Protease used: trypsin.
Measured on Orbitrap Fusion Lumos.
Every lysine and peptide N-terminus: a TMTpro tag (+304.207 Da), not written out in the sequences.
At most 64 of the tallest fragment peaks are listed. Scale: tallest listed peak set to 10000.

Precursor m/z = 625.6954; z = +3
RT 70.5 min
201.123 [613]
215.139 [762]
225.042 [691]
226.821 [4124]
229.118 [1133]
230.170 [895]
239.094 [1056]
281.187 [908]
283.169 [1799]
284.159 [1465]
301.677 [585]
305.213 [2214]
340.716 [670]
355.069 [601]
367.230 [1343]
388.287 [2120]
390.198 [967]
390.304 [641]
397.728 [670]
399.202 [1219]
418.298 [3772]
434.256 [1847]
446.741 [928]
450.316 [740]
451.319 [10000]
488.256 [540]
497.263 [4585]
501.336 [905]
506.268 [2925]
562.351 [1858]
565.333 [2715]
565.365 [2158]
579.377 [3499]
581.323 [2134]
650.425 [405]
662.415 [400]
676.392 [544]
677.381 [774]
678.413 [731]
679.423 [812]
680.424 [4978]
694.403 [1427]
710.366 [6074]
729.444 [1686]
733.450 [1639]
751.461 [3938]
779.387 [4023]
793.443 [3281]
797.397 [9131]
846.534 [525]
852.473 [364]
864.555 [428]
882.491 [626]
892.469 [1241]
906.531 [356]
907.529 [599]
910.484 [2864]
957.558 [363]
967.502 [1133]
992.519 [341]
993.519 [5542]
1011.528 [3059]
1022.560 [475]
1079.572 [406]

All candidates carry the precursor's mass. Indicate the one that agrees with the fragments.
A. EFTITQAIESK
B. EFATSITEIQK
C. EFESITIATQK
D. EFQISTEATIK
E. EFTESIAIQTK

Option C: EFESITIATQK. Ion matches (b and y): 3 for A, 4 for B, 11 for C, 3 for D and 7 for E.

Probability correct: 99%
Ion assignments:
201.12 internal-SI
215.14 internal-IT
305.21 whole tag
340.72 y3²⁺
367.23 y4-H2O²⁺
434.26 b1
451.32 y1
562.35 y2-NH3
579.38 y2
581.32 b2
662.42 y3-H2O
680.42 y3
710.37 b3
733.45 y4-H2O
751.46 y4
779.39 b4-H2O
797.40 b4
846.53 y5-H2O
882.49 a5
892.47 b5-H2O
910.48 b5
993.52 b6-H2O
1011.53 b6
Looks chimeric with: IM[Oxidation]IDLDGTENK (3+, m/z 625.01): b2 565.33, y2 565.37, b3 678.41, y3 694.40, b4 793.44, y5 852.47, b5 906.53, y6 967.50